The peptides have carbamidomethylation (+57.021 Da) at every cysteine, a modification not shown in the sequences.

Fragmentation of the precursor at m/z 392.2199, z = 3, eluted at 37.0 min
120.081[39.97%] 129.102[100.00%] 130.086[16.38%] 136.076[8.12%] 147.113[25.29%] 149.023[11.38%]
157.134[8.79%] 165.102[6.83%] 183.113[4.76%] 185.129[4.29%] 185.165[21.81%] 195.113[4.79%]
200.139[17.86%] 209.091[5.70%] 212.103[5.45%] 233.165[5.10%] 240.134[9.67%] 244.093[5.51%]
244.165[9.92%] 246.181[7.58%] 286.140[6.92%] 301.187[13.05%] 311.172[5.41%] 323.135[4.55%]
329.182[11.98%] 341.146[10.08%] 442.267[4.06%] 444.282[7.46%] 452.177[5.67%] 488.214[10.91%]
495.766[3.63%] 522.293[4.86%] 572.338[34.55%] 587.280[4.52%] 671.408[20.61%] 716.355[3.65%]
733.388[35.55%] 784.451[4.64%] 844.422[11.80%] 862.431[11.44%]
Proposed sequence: LAKEPNEFVK (prob. 99%)
Modifications: none | Calculated monoisotopic mass: 1173.6394 Da | Bonds covered: 6 of 9 | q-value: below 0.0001
Assignments:
y1-H2O: 129.102
imm(F): 120.081
y6: 733.388
y1: 147.113
y1-NH3: 130.086
internal AKE: 329.182
y7-H2O: 844.422
y7: 862.431
internal PNEF: 488.214
internal EPN: 341.146
a2: 157.134
y2: 246.181
internal AKE-H2O: 311.172
y4: 522.293
internal EPN-H2O: 323.135
internal PNEFV: 587.280
b2: 185.129
b4: 442.267
y6-NH3: 716.355
y8++: 495.766

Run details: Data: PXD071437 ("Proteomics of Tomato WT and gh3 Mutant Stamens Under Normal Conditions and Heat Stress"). Source organism: Solanum lycopersicum. Conditions of this sample: strain: Micro-Tom; material: stamens from 10 mm floral buds. Enzymatic digestion was performed using trypsin. Instrument used: Q Exactive.